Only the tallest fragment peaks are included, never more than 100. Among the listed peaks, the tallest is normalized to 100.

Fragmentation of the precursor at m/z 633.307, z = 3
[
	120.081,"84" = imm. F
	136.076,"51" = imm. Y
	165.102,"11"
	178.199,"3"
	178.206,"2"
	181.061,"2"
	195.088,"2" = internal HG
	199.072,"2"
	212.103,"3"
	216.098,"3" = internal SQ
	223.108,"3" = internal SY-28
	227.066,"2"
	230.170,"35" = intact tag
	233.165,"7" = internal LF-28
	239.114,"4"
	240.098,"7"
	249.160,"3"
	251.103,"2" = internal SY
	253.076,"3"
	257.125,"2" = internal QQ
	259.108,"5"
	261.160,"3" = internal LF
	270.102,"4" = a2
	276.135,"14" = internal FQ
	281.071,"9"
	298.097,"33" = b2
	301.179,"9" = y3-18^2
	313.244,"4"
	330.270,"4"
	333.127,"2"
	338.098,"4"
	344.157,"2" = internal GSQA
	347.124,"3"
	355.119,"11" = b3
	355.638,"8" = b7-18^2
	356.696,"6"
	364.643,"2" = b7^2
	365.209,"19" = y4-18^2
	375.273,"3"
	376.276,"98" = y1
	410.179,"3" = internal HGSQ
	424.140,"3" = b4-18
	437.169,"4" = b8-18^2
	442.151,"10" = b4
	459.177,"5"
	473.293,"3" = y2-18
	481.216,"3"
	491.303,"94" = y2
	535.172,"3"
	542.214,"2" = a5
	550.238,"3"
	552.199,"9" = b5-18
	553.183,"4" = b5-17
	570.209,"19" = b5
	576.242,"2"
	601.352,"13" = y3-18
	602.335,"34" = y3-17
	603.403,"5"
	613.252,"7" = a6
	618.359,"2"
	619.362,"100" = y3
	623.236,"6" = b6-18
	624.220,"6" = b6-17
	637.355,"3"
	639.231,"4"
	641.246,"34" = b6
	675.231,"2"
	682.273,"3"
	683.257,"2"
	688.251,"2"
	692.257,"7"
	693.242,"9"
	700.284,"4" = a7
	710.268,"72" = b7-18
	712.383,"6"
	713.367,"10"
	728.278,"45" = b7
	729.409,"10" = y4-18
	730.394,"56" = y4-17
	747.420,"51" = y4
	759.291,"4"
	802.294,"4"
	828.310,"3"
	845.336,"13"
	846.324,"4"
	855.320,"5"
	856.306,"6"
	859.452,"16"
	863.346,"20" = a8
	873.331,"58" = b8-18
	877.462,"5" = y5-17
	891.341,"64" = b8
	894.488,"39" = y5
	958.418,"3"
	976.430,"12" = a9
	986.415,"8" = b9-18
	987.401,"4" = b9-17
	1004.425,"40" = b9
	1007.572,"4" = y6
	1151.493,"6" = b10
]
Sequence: C[Carbamidomethyl]HGSQASYLFQQDK[TMT6plex]
Match confidence: 99%
Competing matches: none found
Modified residues: carbamidomethylation on C1 and a TMT 6/10/11-plex tag on K14
Molecular formula: C79[13C]4H125N22[15N]O26S
Explained intensity: 85%
Backbone bonds with an ion: 12 of 13
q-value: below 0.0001
Protein: Cysteine sulfinic acid decarboxylase (Csad, Q9DBE0)
Position in protein: 328-341
Measured neutral mass: 1896.899 Da

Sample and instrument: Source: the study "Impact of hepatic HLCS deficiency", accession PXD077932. Sample origin: Mus musculus. Experimental condition: run type: fraction series; material: liver; genotype: Hlcs floxed; time: 24 h fasted; tmt mix: eGFP-injected control and iCre-injected Hlcs liver knockout; fraction: 17. Protein cleavage by trypsin. Run on Orbitrap Fusion Lumos, fragmented with HCD.